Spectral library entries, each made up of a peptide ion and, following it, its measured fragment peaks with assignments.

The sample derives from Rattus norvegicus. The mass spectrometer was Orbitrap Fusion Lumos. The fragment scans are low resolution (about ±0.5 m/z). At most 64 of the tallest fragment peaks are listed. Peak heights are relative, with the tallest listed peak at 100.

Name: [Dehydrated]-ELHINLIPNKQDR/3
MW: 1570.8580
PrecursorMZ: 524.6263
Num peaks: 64
129.06 14
130.10 5
136.10 5
147.06 7
157.09 5 y(1)-H2O
159.03 4
173.08 10
175.13 23 y(1)
183.07 5
185.15 7
187.10 5
199.12 5
200.16 5
201.10 5
212.06 11
213.12 7
223.13 5
228.14 12
249.12 4
290.10 6 y(2)
295.23 6
313.25 4
323.10 4
329.26 5
330.87 7
334.14 10 a(3)
340.16 6
341.19 7
362.12 43 b(3)
363.12 7 b(3) M+1
365.17 5
370.77 13
379.34 28 y(6)^2+
394.23 5
418.16 11 y(3)
447.20 10 a(4)
468.18 4
475.20 19 b(4)
476.28 8 b(4) M+1
478.17 6
546.26 13 y(4)
547.27 7
561.21 10
583.21 6
589.23 100 b(5)
590.25 32 b(5) M+1
591.22 7
643.18 8
657.28 6
660.31 22 y(5)
661.31 6 y(5) M+1
671.27 6
674.39 11 y(11)^2+
675.30 5
702.34 52 b(6)
703.33 23 b(6) M+1
740.26 16
741.28 9
757.37 98 y(6)
758.30 40 y(6) M+1
759.42 7
815.30 5
834.35 6
835.59 6
Est. probability: 99%

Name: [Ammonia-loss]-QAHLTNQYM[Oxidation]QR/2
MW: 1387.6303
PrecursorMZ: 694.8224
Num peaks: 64
129.08 5
175.01 8 y(1)
223.06 7
251.15 7
268.29 3
276.07 6
286.06 6 y(2)-NH3
287.01 4
292.17 29 a(3)
293.04 4
303.08 6
320.11 100 b(3)
321.06 12
344.17 5
386.01 5
405.16 23 a(4)
406.13 7
427.00 3
433.18 19 b(4)
434.19 7 b(4) M+1
443.22 4
506.09 5
509.48 4
516.23 6 b(5)-H2O
534.15 8 b(5)
540.13 3
549.20 12
555.03 3
562.95 8
572.01 11
589.79 3
592.27 3
606.90 5
613.28 7 y(4)
620.30 5 a(6)
645.36 3
648.15 5 b(6)
654.38 10
660.24 5
662.58 6
663.21 5
664.99 4
677.26 13
686.79 5
741.21 4 y(5)
742.23 4
759.26 3 b(7)-NH3
774.31 3
776.28 8 b(7)
791.25 23
792.24 9
855.39 10 y(6)
875.33 7
892.32 63
893.31 25
894.23 5
939.29 4
956.44 16 y(7)
957.40 4 y(7) M+1
988.36 4
1005.41 29
1006.39 12
1069.46 8
1070.66 5
Est. probability: 99%

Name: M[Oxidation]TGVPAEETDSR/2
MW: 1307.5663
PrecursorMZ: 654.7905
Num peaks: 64
129.01 13
130.06 8
157.02 6 y(1)-H2O
169.01 5
175.15 7 y(1)
185.08 8
187.08 6
201.10 6
202.12 10
221.15 9 a(2)
224.04 6
228.03 5
240.02 7
249.03 73 b(2)
262.07 43 y(2)
263.01 5
287.94 12 b(3)-H2O
289.06 5
290.10 5
298.01 7
306.10 24 b(3)
356.37 8
359.06 23 y(3)-H2O
360.02 7
377.04 19 y(3)
399.17 5
400.14 5
405.97 7
416.04 5
421.09 5
427.09 6
443.94 7
447.88 5
453.14 8
462.60 6
471.95 5
472.97 6
478.26 7 y(4)
489.02 14
509.03 7
520.34 5
521.13 6
529.20 6
534.30 6
545.90 8
555.37 5
558.42 8
580.36 5
596.25 5
599.52 6
603.99 8
607.28 8 y(5)
643.10 5
684.83 8
736.21 5 y(6)
807.25 10 y(7)
808.16 5 y(7) M+1
844.25 6
887.26 5 y(8)-NH3
904.37 100 y(8)
905.36 38 y(8) M+1
995.37 7
1060.49 14 y(10)
1061.46 6 y(10) M+1
Est. probability: 99%